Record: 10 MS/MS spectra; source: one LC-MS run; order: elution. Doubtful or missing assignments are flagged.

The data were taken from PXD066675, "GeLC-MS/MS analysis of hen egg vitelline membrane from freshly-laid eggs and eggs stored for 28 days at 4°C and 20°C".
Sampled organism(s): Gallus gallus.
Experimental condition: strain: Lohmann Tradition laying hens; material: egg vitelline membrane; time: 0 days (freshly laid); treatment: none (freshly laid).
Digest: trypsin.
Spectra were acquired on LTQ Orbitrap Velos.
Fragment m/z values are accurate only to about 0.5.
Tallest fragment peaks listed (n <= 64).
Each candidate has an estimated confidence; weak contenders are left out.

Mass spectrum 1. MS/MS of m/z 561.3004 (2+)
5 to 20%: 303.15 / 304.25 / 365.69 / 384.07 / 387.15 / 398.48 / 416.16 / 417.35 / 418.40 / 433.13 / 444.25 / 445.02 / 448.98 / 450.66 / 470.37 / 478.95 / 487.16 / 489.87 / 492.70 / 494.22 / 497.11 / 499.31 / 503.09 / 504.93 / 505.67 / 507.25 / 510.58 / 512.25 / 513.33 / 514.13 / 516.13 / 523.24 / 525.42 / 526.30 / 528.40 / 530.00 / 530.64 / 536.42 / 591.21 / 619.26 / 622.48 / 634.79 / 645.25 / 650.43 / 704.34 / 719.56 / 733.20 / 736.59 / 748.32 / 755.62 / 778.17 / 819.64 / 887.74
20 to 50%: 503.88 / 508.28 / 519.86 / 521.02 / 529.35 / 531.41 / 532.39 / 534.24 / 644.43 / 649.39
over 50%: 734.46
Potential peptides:
1. YANELLDRK [very high, 98%]
Matched intensity: 12% | Protein's organism: Gallus gallus | Neutral mass: 1120.586 Da
Interpreted peaks: 303.15 y2, 418.40 y3, 531.41 y4, 591.21 b5, 644.43 y5, 645.25 y5 13C, 704.34 b6

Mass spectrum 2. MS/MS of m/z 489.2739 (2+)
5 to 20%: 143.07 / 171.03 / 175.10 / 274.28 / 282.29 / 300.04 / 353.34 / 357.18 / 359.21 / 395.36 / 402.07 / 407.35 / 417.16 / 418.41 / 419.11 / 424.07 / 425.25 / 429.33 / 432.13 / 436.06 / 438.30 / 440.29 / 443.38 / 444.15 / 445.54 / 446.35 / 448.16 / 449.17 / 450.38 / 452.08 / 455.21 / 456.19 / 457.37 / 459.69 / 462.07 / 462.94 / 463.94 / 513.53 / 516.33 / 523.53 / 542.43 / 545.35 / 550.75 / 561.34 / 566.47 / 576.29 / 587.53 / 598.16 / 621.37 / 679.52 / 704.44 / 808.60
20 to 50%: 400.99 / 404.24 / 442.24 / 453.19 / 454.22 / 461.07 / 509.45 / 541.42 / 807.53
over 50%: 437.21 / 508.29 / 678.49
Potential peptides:
1. GIEGIAYVR [very high, 99%]
Matched intensity: 53% | Neutral mass: 976.533 Da
Interpreted peaks: 143.07 a2, 171.03 b2, 175.10 y1, 274.28 y2, 282.29 b3-H2O, 300.04 b3, 357.18 b4, 404.24 y7(2+), 437.21 y3, 438.30 y3 13C, 461.07 y8(2+), 508.29 y4, 509.45 y4 13C, 541.42 b6, 542.43 b6 13C, 621.37 y5, 678.49 y6, 679.52 y6 13C, 704.44 b7, 807.53 y7, 808.60 y7 13C

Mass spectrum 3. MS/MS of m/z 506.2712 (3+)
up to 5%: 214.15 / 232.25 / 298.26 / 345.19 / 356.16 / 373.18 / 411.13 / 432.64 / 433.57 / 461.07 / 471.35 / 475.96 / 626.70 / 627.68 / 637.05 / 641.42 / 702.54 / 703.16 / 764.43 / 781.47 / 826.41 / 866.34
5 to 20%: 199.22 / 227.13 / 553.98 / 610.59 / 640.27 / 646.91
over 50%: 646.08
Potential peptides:
1. LIALGEHTGDLYSK [high, 90%]
Matched intensity: 63% | Protein's organism: Gallus gallus | Neutral mass: 1515.792 Da
Interpreted peaks: 227.13 b2, 461.07 y8(2+), 553.98 y10(2+), 610.59 y11(2+), 646.08 y12(2+), 702.54 y13(2+)

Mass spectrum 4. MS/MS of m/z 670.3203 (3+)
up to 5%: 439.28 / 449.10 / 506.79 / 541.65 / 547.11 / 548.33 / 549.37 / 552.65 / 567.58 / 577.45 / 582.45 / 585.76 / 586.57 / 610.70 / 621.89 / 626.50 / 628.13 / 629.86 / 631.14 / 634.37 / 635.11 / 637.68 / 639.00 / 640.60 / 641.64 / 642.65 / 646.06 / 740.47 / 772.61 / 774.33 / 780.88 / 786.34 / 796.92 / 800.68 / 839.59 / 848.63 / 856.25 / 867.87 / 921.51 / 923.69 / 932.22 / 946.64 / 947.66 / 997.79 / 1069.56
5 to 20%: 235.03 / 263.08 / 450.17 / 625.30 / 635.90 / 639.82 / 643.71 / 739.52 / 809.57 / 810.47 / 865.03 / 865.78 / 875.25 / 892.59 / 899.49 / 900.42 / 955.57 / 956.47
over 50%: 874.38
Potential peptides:
1. VYEGKVYTGLC[Carbamidomethyl]NWYEK [very high, 99%]
Matched intensity: 57% | Protein's organism: Gallus gallus | Neutral mass: 2007.939 Da
Interpreted peaks: 235.03 a2, 263.08 b2, 439.28 y3, 449.10 b4, 625.30 y4, 626.50 y4 13C, 635.90 b11(2+), 739.52 y5, 740.47 y5 13C, 809.57 y13(2+), 839.59 b7, 865.03 y14-H2O(2+), 865.78 y14-NH3(2+), 874.38 y14(2+), 899.49 y6, 900.42 y6 13C, 955.57 y15(2+), 1069.56 y8

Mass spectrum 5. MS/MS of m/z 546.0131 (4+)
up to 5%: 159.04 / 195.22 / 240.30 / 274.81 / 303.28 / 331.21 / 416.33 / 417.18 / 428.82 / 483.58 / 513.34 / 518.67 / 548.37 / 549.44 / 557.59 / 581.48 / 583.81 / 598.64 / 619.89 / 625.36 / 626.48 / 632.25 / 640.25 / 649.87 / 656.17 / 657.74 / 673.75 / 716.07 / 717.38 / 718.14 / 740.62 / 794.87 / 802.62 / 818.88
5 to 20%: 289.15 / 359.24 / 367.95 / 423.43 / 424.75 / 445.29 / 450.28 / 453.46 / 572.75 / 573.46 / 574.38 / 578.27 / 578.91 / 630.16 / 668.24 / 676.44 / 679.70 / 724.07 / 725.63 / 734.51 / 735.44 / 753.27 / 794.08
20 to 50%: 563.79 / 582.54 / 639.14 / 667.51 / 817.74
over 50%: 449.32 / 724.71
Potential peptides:
1. HGLDNYRGYSLGNWVC[Carbamidomethyl]AAK [very high, 99%]
Matched intensity: 56% | Protein's organism: Gallus gallus | Neutral mass: 2180.023 Da
Interpreted peaks: 159.04 imm. W, 195.22 b2, 289.15 y3, 367.95 y6(2+), 424.75 y7(2+), 449.32 y4, 450.28 y4 13C, 548.37 y5, 573.46 b10-H2O(2+), 582.54 b10(2+), 630.16 b11-H2O(2+) or b11-NH3(2+), 639.14 b11(2+), 667.51 b12(2+), 724.71 b13(2+), 734.51 y6, 735.44 y6 13C, 817.74 b14(2+)

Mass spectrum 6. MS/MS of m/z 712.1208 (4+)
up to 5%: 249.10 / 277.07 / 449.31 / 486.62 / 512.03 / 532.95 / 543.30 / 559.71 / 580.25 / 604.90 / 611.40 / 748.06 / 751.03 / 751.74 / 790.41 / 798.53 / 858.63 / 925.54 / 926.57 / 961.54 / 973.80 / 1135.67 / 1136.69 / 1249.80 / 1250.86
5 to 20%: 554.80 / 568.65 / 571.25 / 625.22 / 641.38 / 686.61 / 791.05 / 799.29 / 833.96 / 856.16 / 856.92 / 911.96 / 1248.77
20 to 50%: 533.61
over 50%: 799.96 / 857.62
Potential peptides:
1. LYAEERYPILPEYLQC[Carbamidomethyl]VKELYR [very high, 99%]
Matched intensity: 38% | Neutral mass: 2844.454 Da
Interpreted peaks: 249.10 a2, 277.07 b2, 512.03 b8(2+), 533.61 y12(3+), 568.65 b9(2+), 571.25 y13(3+), 625.22 b10(2+), 641.38 y15(3+), 686.61 y10(2+), 751.03 y11(2+), 799.29 b19(3+) or y12(2+), 856.16 y13(2+), 911.96 y21(3+), 925.54 b7, 926.57 b7 13C, 1135.67 b9, 1136.69 b9 13C, 1248.77 b10

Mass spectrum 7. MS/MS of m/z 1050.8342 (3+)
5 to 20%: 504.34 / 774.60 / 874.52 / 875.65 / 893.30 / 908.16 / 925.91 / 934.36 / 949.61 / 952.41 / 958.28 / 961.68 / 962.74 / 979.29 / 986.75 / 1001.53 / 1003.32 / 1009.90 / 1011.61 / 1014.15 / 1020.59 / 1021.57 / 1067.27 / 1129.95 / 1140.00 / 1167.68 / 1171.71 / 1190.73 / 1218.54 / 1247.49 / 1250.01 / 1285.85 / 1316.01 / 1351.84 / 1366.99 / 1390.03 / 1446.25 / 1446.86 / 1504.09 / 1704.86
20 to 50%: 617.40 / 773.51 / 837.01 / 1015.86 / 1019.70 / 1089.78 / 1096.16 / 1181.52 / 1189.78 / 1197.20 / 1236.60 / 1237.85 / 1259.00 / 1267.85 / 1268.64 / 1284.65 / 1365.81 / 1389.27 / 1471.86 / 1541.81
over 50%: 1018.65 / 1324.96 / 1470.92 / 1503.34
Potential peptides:
1. ISQAVHGAFMELSEDGIEM[Oxidation]AGSTGVIEDIK [high, 90%]
Matched intensity: 37% | Neutral mass: 3149.481 Da
Interpreted peaks: 504.34 y4, 617.40 y5, 773.51 y7, 774.60 y7 13C, 837.01 b16(2+), 874.52 y8, 934.36 y18(2+), 958.28 b18(2+), 961.68 y9, 1001.53 y10-NH3, 1018.65 y10, 1019.70 y10 13C, 1067.27 b20(2+), 1089.78 y11, 1171.71 b11, 1189.78 b23(2+), 1218.54 b24(2+) or y12-H2O, 1236.60 y12, 1267.85 b25(2+), 1284.65 b12, 1285.85 b12 13C, 1365.81 y13, 1366.99 y13 13C, 1446.25 b28(2+)

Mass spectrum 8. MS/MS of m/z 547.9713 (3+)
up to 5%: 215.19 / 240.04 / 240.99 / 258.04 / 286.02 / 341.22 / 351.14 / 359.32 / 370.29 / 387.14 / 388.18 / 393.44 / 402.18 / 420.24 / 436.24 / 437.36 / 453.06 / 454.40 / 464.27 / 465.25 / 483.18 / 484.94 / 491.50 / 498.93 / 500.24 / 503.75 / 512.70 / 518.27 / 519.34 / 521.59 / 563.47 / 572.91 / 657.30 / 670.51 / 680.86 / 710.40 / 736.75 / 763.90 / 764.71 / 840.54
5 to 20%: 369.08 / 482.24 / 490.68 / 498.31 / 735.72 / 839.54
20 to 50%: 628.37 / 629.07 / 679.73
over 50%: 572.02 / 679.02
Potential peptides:
1. DGITIFRPSTFFIK [very high, 99%]
Matched intensity: 65% | Neutral mass: 1640.892 Da
Interpreted peaks: 258.04 a3, 286.02 b3, 369.08 b4-H2O, 387.14 b4, 402.18 b7(2+), 482.24 b5-H2O, 483.18 b5-H2O 13C, 498.31 y8(2+), 500.24 b5, 572.02 y9(2+), 628.37 y10(2+), 679.02 y11(2+), 735.72 y12(2+), 839.54 y7, 840.54 y7 13C

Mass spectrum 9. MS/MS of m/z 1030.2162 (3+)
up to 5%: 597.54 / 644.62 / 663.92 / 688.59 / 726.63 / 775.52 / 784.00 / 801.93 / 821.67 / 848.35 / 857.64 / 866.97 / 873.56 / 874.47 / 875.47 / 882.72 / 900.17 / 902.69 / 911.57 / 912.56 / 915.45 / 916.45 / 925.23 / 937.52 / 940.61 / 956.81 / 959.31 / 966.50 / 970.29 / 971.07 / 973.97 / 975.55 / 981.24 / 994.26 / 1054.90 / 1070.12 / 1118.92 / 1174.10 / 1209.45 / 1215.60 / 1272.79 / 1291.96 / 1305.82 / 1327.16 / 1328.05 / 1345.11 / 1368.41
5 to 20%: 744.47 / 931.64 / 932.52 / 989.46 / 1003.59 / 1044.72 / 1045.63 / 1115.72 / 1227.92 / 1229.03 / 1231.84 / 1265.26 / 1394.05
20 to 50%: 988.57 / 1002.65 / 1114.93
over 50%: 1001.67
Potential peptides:
1. MKILELPYASGDLSMLVLLPDEVSGLER [low, 60%]
Neutral mass: 3087.627 Da
Interpreted peaks: 597.54 b5-H2O, 931.64 b17(2+), 1001.67 y9, 1002.65 y9 13C, 1044.72 b19(2+), 1114.93 y10, 1227.92 y11, 1229.03 y11 13C

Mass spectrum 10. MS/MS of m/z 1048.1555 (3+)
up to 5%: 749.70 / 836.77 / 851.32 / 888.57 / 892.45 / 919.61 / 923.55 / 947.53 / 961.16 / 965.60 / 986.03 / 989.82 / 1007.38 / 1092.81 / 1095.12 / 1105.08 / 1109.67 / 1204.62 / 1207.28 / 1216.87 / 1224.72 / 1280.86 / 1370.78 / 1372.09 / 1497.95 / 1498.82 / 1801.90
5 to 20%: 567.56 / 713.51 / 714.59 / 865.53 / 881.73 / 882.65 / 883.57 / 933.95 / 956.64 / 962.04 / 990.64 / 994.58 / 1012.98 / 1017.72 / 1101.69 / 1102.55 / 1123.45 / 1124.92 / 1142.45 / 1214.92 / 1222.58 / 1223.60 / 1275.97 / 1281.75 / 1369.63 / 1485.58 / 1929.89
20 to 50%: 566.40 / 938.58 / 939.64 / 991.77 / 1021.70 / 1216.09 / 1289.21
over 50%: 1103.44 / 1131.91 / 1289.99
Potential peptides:
1. FGLM[Oxidation]EDGVEDIFQDSTQLYGPAFPFFR [high, 90%]
Matched intensity: 52% | Neutral mass: 3141.445 Da
Interpreted peaks: 566.40 y4, 567.56 y4 13C, 713.51 y5, 714.59 y5 13C, 865.53 b8, 881.73 y7, 938.58 y8, 939.64 y8 13C, 961.16 y16(2+), 994.58 b9, 1017.72 y17(2+), 1021.70 b18(2+), 1101.69 y9, 1103.44 b19(2+), 1109.67 b10, 1131.91 b20(2+), 1204.62 b11-H2O, 1222.58 b11, 1289.21 b23(2+), 1369.63 b12, 1370.78 b12 13C